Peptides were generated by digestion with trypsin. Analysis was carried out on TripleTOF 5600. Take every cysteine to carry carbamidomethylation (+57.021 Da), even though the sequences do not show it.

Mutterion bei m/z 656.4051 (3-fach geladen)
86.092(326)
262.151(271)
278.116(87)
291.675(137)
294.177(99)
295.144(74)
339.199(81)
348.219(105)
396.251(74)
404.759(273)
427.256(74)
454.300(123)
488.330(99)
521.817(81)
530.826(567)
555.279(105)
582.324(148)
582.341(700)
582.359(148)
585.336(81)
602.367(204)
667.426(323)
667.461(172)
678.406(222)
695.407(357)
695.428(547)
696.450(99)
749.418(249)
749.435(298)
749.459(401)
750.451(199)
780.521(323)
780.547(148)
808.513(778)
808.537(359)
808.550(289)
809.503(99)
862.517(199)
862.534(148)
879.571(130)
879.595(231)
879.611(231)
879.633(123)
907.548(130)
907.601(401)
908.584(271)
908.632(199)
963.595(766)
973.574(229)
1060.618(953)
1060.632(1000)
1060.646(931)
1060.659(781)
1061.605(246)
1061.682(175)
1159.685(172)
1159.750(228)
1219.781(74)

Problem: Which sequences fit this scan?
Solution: LRSPQILVPTLFNLLSR
Estimated probability: 99%

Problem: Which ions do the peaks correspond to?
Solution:
1060.62	y9
808.51	b7
582.34	b5
530.83	y9++
695.43	b6
780.52	a7
667.43	a6
749.44	y6
404.76	b7++
262.15	y2
678.41	b6-NH3
602.37	y5
862.52	y7
1159.69	y10
291.68	b5++
454.30	b8++
348.22	b6++
488.33	y4
585.34	y5-NH3
521.82	y9-H2O++
396.25	b7-NH3++

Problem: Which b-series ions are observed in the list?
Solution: b5, b6, b7 and b8.